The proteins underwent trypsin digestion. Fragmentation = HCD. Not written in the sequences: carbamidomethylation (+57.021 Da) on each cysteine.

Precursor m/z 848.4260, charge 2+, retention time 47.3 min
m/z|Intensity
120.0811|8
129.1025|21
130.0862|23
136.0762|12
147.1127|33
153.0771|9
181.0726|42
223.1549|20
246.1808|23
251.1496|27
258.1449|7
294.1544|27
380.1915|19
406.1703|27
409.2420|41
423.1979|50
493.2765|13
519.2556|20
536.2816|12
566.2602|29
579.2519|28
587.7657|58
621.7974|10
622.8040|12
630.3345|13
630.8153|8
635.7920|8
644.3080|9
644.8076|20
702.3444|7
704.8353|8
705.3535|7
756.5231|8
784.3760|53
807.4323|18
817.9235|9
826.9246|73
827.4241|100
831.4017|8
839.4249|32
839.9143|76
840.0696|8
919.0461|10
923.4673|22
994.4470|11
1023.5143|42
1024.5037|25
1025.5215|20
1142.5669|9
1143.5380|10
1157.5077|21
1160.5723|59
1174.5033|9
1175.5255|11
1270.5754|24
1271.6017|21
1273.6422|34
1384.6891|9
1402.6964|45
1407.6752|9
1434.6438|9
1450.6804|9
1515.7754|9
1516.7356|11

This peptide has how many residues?
14 residues.

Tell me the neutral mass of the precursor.
Applying (m/z − 1.00728) × 2 yields 1694.837 Da.

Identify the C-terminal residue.
Lysine (K)

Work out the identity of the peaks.
129.1025 is y1-H2O, 130.0862 is y1-NH3, 136.0762 is imm Y, 147.1127 is y1, 153.0771 is a1, 181.0726 is b1, 223.1549 is internal LH-CO, 246.1808 is y2, 251.1496 is internal LH, 294.1544 is b2, 380.1915 is internal ELH, 409.2420 is y3, 423.1979 is b3, 493.2765 is internal IELH, 536.2816 is b4, 579.2519 is b10-NH3++, 587.7657 is b10++, 635.7920 is b11-NH3++, 644.3080 is b11++, 807.4323 is y7, 839.4249 is p-H2O++, 839.9143 is p-NH3++, 1023.5143 is y9, 1142.5669 is y10-H2O, 1143.5380 is y10-NH3, 1157.5077 is b10-NH3, 1160.5723 is y10, 1174.5033 is b10, 1270.5754 is b11-NH3, 1273.6422 is y11, 1384.6891 is y12-H2O, 1402.6964 is y12, 1450.6804 is b12, 1515.7754 is y13

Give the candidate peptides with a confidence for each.
[Carbamyl]-HIELHTDGNNIYVK
Probability correct: 0.99

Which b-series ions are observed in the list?
b1, b2, b3, b4, b10, b11 and b12.

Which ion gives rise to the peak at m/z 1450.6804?
Peak m/z 1450.6804 -> b12: the first 12 residues (HIELHTDGNNIY), charge 1+.

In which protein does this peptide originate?
Zinc finger protein 800 (ZNF800, Q2TB10), residues 504 to 517.

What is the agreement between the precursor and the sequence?
Error -0.1 ppm vs. calculated m/z 848.4261.